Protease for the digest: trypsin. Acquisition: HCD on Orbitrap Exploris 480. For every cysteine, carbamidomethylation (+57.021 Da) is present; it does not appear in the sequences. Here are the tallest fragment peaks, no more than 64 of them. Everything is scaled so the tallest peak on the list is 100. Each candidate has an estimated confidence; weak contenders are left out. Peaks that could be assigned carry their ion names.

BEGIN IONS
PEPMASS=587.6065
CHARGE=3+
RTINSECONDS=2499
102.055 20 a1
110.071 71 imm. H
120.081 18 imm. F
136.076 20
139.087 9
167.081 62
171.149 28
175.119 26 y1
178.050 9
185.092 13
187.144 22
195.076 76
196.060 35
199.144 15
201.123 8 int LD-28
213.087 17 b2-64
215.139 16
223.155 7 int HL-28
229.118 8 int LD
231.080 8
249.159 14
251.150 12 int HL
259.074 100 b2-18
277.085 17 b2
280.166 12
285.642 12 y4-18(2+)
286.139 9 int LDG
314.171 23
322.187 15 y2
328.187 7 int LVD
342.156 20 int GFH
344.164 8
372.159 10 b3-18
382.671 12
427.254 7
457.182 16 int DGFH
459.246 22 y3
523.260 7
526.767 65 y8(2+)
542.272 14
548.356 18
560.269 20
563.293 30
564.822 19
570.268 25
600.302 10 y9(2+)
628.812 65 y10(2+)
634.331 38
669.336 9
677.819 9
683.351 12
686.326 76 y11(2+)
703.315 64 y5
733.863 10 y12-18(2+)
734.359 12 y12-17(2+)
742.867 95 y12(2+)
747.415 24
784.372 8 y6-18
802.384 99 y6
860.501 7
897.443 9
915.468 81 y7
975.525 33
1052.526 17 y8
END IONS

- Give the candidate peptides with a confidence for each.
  {"EM(+15.99)LDGFHLVDEHFR": "99%"}

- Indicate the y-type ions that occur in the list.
  y1, y2, y3, y5, y6, y7, y8, y9, y10, y11 and y12.